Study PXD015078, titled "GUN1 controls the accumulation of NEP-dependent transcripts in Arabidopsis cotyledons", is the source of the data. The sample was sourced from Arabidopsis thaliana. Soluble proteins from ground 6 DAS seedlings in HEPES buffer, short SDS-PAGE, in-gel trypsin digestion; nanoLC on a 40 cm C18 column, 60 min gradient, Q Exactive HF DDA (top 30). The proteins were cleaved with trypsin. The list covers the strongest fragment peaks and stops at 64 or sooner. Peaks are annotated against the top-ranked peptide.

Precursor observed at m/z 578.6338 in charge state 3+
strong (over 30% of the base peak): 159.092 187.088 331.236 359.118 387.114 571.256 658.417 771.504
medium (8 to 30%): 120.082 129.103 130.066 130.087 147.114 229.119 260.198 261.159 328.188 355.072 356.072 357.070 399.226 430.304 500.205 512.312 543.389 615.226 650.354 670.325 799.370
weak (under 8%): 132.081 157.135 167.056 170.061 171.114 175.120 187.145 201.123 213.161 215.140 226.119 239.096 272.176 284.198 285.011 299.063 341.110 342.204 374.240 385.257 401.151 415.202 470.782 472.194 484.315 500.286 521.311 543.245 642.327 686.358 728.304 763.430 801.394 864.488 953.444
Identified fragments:
- y1+ +K, 147.114
- y2+ +N, 261.159
- y3+ +L, 374.240
- y4+ +F, 521.311
- y5+ +E, 650.354
- y6+ +L, 763.430
- y7+ +T, 864.488
- b6+, 571.256
- b7+ +V, 670.325
- b8+ +E, 799.370
- y1-H2O+, 129.103
- y1-NH3+, 130.087
- b10-H2O+, 953.444
- a7+, 642.327
- F immonium, 120.082
Assignment: M[+15.9949]GLE[-18.0106]AAVEATLEFLNK (confidence 75%) / M[+15.9949]GLEAAVE[-18.0106]ATLEFLNK (confidence 5%)
Positional isomers that this scan does not fully resolve.
Observed mass: 1732.880 Da